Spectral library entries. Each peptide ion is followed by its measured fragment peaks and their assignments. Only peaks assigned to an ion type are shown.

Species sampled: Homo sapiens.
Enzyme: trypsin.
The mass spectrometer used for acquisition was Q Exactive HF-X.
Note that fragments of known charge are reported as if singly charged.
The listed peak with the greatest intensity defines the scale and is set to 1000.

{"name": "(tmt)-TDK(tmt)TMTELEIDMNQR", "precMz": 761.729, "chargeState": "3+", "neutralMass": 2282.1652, "peaks": [[101.071, 53, "imm Q"], [175.119, 206, "y1"], [230.170, 320, "cleaved tag"], [446.245, 163, "b2"], [548.261, 415, "y4"], [663.288, 67, "y5"], [776.370, 67, "y6"], [876.555, 56, "a4"], [904.550, 79, "b4"], [905.414, 68, "y7"], [1018.498, 86, "y8"], [1136.639, 78, "b6"], [1237.687, 90, "a7"], [1248.589, 71, "y10"], [1265.681, 350, "b7"], [1378.766, 179, "b8"], [1507.808, 307, "b9"], [1620.892, 49, "b10"], [1735.919, 318, "b11"], [1837.934, 109, "y13"], [2283.175, 1000, "parent"]]}
Est. probability: 99%

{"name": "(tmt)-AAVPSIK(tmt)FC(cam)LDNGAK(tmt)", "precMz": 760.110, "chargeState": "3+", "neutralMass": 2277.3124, "peaks": [[230.170, 1000, "cleaved tag"], [273.212, 101, "a1"], [301.207, 216, "b1"], [344.249, 122, "a2"], [372.244, 595, "b2"], [376.276, 363, "y1"], [443.318, 146, "a3"], [447.313, 153, "y2"], [471.313, 578, "b3"], [504.334, 73, "y3"], [563.373, 84, "b7^2+"], [618.377, 330, "y4"], [733.405, 133, "y5"], [1006.518, 68, "y7"], [1660.952, 140, "b11"], [1808.016, 489, "y12"], [1907.083, 70, "y13"]]}
Est. probability: 99%

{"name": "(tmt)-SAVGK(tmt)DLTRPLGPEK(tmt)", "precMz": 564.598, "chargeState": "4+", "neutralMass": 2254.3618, "peaks": [[230.170, 246, "cleaved tag"], [317.202, 23, "b1"], [376.276, 112, "y1"], [388.240, 33, "b2"], [487.309, 28, "b3"], [602.372, 65, "y3"], [659.394, 81, "y4"], [869.530, 60, "y6"], [1016.617, 155, "b6"], [1230.746, 33, "b8"], [1239.763, 84, "y9"], [1369.822, 76, "b9-NH3"], [1880.101, 22, "b14"], [2255.370, 1000, "parent"]]}
Est. probability: 99%